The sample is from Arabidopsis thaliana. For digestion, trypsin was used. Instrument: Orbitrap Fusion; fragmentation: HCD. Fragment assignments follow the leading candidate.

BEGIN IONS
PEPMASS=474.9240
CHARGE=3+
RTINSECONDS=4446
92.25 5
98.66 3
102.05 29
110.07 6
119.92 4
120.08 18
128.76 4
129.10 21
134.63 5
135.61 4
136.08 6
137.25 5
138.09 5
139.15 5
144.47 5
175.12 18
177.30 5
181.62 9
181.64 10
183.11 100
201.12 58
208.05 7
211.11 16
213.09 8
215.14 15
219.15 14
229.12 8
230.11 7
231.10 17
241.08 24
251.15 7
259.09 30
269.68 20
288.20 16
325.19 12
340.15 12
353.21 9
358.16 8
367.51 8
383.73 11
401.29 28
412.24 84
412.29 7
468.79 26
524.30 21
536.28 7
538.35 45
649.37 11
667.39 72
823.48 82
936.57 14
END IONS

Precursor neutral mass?
Neutral mass: 1421.750 Da; formula: (m/z − 1.00728) × 3.

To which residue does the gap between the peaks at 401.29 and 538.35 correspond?
Peak-to-peak difference 137.06; matches histidine (H), residue mass 137.06.

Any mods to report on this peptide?
The answer is no.

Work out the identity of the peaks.
* 102.05 = a1
* 110.07 = imm H
* 175.12 = y1
* 201.12 = a2
* 211.11 = b2-18
* 229.12 = b2
* 231.10 = int(EE-28)
* 241.08 = int(EE-18)
* 251.15 = int(HL)
* 259.09 = int(EE)
* 269.68 = y4(2+)
* 288.20 = y2
* 325.19 = y5-18(2+)
* 340.15 = b3-18
* 358.16 = b3
* 383.73 = y6(2+)
* 401.29 = y3
* 412.24 = y7(2+)
* 468.79 = y8(2+)
* 524.30 = y9-18(2+)
* 538.35 = y4
* 667.39 = y5
* 823.48 = y7
* 936.57 = y8

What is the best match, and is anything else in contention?
  EVEEIGVEHLLR - 99%

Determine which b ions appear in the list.
b2 and b3.